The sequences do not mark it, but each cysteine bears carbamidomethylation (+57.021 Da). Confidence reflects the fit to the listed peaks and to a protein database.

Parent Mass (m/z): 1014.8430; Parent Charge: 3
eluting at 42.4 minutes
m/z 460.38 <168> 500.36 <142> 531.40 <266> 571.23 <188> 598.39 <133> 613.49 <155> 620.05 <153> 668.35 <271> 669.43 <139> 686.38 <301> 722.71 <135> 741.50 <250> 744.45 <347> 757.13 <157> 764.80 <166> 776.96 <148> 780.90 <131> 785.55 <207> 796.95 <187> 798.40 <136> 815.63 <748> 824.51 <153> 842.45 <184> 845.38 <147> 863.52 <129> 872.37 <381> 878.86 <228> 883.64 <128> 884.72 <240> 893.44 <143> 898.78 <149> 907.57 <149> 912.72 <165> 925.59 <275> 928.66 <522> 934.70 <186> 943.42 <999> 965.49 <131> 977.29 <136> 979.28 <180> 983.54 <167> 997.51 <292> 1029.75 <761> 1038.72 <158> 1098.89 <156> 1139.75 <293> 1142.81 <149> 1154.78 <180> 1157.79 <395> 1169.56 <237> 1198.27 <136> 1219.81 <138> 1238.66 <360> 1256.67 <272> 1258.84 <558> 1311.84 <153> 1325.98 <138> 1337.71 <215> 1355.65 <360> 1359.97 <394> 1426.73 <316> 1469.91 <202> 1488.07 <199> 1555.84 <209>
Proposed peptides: {"TGVDPDTGEAPESVAEQTTQTLANVATVLK": 0.99}
Modifications: none
Theoretical neutral mass: 3041.5041 Da
Error: +1.0 ppm
Explained intensity: 61%
Bond coverage: 15 of 29
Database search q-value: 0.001
Peak assignments: 460.38 -> y4, 531.40 -> y5, 744.45 -> y7, 815.63 -> y8, 928.66 -> y9, 1029.75 -> y10, 1157.79 -> y11, 1258.84 -> y12, 1359.97 -> y13, 1488.07 -> y14, 686.38 -> b7, 872.37 -> b9, 1169.56 -> b12, 1355.65 -> b14, 1426.73 -> b15, 1555.84 -> b16, 842.45 -> b17²⁺, 613.49 -> y6-NH3, 1139.75 -> y11-H2O, 1469.91 -> y14-H2O, 668.35 -> b7-H2O, 1238.66 -> b13-H2O, 1337.71 -> b14-H2O, 934.70 -> b19-H2O²⁺, 1198.27 -> b24-H2O²⁺, 943.42 -> b10 or b19²⁺, 1256.67 -> b13 or b25²⁺, 669.43 -> b7-H2O iso1

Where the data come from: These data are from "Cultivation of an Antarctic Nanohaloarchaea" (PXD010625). The sample: run type: fraction series; organism: Candidatus Nanohaloarchaeum antarcticus with Halorubrum lacusprofundi (enrichment co-culture); material: cells (whole cell protein extract); extract: SDS-PAGE gel slice, in-gel trypsin digest; fraction: gel slice above 315 kDa. Enzymatic digestion was performed using trypsin. The mass spectrometer was Orbitrap Fusion Lumos. Fragment masses are of low resolution, good to about 0.5 m/z.